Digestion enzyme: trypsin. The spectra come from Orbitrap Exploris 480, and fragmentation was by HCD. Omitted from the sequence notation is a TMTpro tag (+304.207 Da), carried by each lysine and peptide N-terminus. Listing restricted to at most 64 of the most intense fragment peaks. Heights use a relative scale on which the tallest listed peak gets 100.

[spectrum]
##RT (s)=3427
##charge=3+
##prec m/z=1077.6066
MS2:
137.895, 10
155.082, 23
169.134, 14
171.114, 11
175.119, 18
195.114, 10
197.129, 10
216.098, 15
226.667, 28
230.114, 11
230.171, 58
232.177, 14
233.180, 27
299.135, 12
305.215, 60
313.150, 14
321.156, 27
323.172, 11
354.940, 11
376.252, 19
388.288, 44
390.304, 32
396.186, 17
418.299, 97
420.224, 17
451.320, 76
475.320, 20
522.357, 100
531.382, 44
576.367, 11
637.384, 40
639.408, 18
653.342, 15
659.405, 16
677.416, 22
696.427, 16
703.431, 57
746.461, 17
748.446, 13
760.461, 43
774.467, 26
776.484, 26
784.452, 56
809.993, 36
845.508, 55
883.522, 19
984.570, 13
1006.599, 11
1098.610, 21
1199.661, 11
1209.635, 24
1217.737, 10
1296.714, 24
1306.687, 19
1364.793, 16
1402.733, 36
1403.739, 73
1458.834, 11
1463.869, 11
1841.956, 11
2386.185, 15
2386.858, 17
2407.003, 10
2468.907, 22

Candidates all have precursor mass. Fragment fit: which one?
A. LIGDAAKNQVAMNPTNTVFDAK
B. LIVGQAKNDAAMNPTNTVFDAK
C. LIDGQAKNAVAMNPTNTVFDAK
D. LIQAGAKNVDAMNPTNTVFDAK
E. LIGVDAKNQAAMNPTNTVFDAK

Candidate A, LIGDAAKNQVAMNPTNTVFDAK. Matched b and y ions: 18 for A, 14 for B, 15 for C, 13 for D and 14 for E.

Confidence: high
Annotated peaks: y2 522.357; b1 418.299; y1 451.320; cleaved tag 305.215; b4 703.431; y4 784.452; b6 845.508; b2 531.382; b9++ 760.461; y3 637.384; b10++ 809.993; a1 390.304; b5 774.467; y9 1296.714; y7 1098.610; y5 883.522; b7++ 639.408; b8++ 696.427; internal TN 216.098; internal NPT 313.150; y6 984.570; internal IG 171.114; y8 1199.661